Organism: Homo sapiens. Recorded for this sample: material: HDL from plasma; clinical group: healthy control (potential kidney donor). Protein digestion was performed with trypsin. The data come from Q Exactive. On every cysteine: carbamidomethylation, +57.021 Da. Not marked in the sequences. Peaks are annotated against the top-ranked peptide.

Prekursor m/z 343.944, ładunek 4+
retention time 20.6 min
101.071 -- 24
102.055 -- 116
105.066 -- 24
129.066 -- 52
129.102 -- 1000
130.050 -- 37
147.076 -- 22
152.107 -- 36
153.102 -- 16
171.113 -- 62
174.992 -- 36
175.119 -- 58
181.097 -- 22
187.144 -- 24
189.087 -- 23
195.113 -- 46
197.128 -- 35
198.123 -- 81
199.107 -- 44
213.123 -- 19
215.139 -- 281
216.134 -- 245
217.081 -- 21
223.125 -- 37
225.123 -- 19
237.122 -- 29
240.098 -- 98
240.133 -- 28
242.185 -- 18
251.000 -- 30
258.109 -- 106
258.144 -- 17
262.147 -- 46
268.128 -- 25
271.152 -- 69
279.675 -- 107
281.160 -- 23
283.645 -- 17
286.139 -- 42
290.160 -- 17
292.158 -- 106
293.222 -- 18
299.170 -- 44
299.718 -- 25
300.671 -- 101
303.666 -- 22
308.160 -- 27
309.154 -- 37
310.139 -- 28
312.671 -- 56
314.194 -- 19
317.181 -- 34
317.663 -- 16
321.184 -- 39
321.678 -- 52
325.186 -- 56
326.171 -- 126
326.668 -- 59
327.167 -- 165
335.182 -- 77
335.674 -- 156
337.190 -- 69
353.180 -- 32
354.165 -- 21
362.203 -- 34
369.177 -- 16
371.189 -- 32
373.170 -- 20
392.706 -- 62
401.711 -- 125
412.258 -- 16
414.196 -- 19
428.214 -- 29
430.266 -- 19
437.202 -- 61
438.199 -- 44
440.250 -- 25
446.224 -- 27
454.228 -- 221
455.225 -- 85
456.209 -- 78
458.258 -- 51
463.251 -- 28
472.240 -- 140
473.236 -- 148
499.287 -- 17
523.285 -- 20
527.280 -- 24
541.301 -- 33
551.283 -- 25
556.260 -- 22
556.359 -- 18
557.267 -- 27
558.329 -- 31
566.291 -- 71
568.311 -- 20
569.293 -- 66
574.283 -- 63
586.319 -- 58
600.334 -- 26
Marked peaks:
y1 175.119
y4^2 279.675
y5^2 337.190
y6^2 401.711
y9^2 566.291
b2 242.185
b4 458.258
y2-NH3 314.194
y6-H2O^2 392.706
b4-H2O 440.250
a4 430.266
imm E 102.055
Ranked matches:
  LKSELEDNIRR (90%)
Molecular formula: C57H101N19O20; Monoisotopic mass: 1371.7470 Da; Share of listed intensity explained: 12%; Cleavages seen: 6 of 10; Protein's organism: Homo sapiens; Precursor neutral mass: 1371.747 Da; Residues whose order the peaks leave open: L1-K2, S3-E4, N8-R10